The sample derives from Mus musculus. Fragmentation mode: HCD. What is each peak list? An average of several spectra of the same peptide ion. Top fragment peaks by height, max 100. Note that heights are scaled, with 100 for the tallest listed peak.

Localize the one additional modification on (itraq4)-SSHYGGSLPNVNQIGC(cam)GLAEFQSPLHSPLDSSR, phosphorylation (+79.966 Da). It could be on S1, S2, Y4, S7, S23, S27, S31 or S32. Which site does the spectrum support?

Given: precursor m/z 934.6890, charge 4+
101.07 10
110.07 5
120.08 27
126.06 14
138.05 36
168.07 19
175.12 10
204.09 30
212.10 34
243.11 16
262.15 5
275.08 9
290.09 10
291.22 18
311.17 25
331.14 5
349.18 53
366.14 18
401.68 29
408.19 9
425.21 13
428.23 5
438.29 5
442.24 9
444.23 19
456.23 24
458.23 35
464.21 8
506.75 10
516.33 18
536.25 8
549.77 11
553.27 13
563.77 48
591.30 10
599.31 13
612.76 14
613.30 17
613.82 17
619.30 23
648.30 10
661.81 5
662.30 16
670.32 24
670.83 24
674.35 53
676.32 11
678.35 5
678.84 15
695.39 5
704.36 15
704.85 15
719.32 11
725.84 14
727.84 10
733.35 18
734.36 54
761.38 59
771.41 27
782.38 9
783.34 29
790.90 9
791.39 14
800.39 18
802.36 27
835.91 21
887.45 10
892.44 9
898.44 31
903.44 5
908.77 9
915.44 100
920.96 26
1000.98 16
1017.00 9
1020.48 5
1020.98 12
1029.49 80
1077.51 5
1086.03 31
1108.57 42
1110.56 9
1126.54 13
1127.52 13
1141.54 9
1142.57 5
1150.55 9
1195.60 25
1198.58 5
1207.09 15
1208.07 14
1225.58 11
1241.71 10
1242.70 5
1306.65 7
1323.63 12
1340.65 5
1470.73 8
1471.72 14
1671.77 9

The ion evidence from b4 at 619.30, b5 at 676.32 and b6 at 733.35 matches a modified S7 and not a modification on Y4. S7 accounts for b3 at 456.23, b4 at 619.30 and b6 at 733.35, which S2 cannot do. What is seen for b3 at 456.23, b4 at 619.30 and b6 at 733.35 fits S7 and does not fit S1. (itraq4)-SSHYGGS(ph)LPNVNQIGC(cam)GLAEFQSPLHSPLDSSR, with S7 as the site.

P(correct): 99%
Peak assignments:
175.12	y1
262.15	y2
349.18	y3
464.21	y4
674.35	y6
761.38	y7
898.44	y8
1108.57	y10
1195.60	y11
1470.73	y13
800.39	y14++
835.91	y15++
892.44	y16++
920.96	y17++
1000.98	y18++
1029.49	y19++
1086.03	y20++
456.23	b3
619.30	b4
676.32	b5
733.35	b6
612.76	b10++
662.30	b11++
719.32	b12++
783.34	b13++
1306.65	y12-NH3
791.39	y14-H2O++
1020.48	y19-H2O++
1020.98	y19-NH3++
1077.51	y20-NH3++
1141.54	y21-NH3++
1198.58	y22-NH3++
802.36	b7-H3PO4
401.68	b7-H3PO4++
915.44	b8-H3PO4
458.23	b8-H3PO4++
506.75	b9-H3PO4++
1126.54	b10-H3PO4
563.77	b10-H3PO4++
613.30	b11-H3PO4++
670.32	b12-H3PO4++
734.36	b13-H3PO4++
790.90	b14-H3PO4++
428.23	a3
591.30	a4
212.10	internal PN
243.11	internal NQ
275.08	internal GC(cam)G
311.17	internal PNV
331.14	internal IGC(cam)
425.21	internal PNVN
553.27	internal PNVNQ
101.07	Imm-Q
110.07	Imm-H
120.08	Imm-F
670.83	b12-H3PO4++ M+1
1127.52	b10-H3PO4 M+1
1471.72	y13 M+1